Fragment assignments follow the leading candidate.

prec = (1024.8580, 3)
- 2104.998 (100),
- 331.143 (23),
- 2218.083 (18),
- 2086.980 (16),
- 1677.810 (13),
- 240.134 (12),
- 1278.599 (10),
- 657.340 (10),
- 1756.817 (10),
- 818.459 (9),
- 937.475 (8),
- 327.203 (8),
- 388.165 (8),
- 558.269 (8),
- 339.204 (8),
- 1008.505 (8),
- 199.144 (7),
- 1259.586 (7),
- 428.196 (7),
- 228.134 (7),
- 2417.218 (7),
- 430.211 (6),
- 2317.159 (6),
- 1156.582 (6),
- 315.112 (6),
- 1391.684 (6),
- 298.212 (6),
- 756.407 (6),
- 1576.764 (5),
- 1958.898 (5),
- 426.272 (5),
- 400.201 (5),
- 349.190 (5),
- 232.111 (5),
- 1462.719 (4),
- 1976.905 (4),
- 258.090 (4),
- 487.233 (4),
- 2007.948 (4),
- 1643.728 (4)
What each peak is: 2104.998 -> y19; 331.143 -> b3; 2218.083 -> y20; 2086.980 -> y19-H2O; 1677.810 -> y15; 1278.599 -> y11; 657.340 -> b6; 818.459 -> y7; 327.203 -> int VQV; 388.165 -> int C[Carbamidomethyl]VQ; 558.269 -> b5; 199.144 -> int VV; 428.196 -> int IPC[Carbamidomethyl]G; 228.134 -> int VQ; 430.211 -> b4; 2317.159 -> y21; 315.112 -> int PC[Carbamidomethyl]G; 1391.684 -> y12; 298.212 -> int VVV; 756.407 -> b7; 1576.764 -> y14; 426.272 -> int VQVV; 349.190 -> y3; 1462.719 -> y13; 258.090 -> int PC[Carbamidomethyl]; 487.233 -> int C[Carbamidomethyl]VQV; 2007.948 -> y18
Leading candidate: VAC[Carbamidomethyl]VQVVVIPC[Carbamidomethyl]GITNALSEEDREALMAK, 0.99
Modified residues: carbamidomethylation on C3 and carbamidomethylation on C11
Calculated monoisotopic mass: 3071.5454 Da
Precursor mass error: +2.2 ppm
Intensity explained: 78%
Observed mass: 3071.552 Da
Order not fixed by the main ion series: V1-C3, C11-I13, S18-D21, R22-L25, M26-K28

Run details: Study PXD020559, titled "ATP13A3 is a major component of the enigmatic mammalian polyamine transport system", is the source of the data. Organism(s): Cricetulus griseus. Sample conditions: strain: CHO cells; material: cells; extract: membrane fraction. Cleaved with trypsin. Spectrometer: Q Exactive HF. Where isotope peaks gave a fragment's charge, it was converted to its singly charged m/z.